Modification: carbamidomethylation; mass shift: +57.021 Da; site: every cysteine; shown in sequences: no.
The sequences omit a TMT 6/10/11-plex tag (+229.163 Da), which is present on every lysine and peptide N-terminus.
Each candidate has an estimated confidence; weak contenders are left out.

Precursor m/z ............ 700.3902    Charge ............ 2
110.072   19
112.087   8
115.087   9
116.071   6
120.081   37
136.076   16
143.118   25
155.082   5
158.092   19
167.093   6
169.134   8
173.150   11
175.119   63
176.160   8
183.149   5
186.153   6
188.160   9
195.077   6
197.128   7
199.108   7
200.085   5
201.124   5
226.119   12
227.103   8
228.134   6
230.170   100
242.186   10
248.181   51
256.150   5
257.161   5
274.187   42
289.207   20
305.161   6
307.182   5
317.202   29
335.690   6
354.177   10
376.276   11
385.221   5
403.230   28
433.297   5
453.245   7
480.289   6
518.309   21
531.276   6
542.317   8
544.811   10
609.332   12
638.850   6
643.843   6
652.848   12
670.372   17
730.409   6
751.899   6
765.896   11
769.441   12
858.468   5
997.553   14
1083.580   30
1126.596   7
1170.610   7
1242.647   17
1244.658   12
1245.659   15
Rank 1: SPQQVLDEVR
Est. probability: 99%
PTMs: only the fixed ones
Formula: C57[13C]4H103N16[15N]O20
Calculated monoisotopic mass: 1398.7670 Da
Mass error: -0.8 ppm
Explained intensity: 48%
Cleavages seen: 7 of 9
Protein match: Ribulose bisphosphate carboxylase small subunit (cbbS, Q31NB2)
Residues: 67-76
Species: Synechococcus elongatus
Neutral mass: 1398.766 Da
Peaks accounted for: 230.170: tag ion | 175.119: y1 | 274.187: y2 | 1083.580: y9 | 317.202: b1 | 403.230: y3 | 289.207: a1 | 158.092: y1-NH3 | 670.372: b4 | 997.553: b7 | 769.441: b5 | 354.177: int(PQQ) | 112.087: immonium R-NH3 | 542.317: b3 | 453.245: int(PQQV) | 1126.596: b8 | 730.409: y6 | 257.161: y2-NH3 | 385.221: y3-H2O | 858.468: y7

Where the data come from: Sample organism: Synechococcus elongatus PCC 7942 = FACHB-805. The sample: strain: PCC 7942. Enzyme used for proteolysis: trypsin. The experiment used Q Exactive HF as its mass spectrometer.